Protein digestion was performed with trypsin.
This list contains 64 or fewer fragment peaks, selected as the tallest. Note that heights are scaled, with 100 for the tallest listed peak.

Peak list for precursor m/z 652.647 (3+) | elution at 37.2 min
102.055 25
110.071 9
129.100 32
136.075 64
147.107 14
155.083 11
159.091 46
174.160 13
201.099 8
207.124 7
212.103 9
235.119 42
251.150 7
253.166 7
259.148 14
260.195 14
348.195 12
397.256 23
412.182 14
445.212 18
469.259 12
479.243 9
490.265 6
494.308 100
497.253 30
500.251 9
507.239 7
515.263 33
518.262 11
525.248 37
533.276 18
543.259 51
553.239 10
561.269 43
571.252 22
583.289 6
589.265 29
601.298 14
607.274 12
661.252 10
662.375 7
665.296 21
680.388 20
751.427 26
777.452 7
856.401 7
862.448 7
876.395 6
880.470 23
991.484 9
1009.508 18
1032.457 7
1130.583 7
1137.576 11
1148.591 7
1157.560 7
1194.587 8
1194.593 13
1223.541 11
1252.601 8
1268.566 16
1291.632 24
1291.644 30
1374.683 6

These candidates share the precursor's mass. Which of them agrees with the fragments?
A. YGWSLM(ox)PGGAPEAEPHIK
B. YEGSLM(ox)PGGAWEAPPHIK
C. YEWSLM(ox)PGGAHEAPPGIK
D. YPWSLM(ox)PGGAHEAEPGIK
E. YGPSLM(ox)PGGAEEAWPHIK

Answer: E, YGPSLM(ox)PGGAEEAWPHIK.

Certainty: 0.99
Fragment ions: 102.055 (E immonium), 110.071 (H immonium), 136.075 (Y immonium), 159.091 (W immonium), 212.103 (internal PGG), 260.195 (y_2), 397.256 (y_3), 412.182 (internal PGGAE), 445.212 (internal PSLM(ox)), 490.265 (a_5), 494.308 (y_4), 500.251 (b_5-H2O), 518.262 (b_5), 601.298 (b_6-CH4SO), 665.296 (b_6), 680.388 (y_5), 751.427 (y_6), 862.448 (y_7-H2O), 876.395 (b_9), 880.470 (y_7), 1009.508 (y_8), 1137.576 (y_10), 1194.593 (y_11), 1291.644 (y_12), 1374.683 (y_13-CH4SO)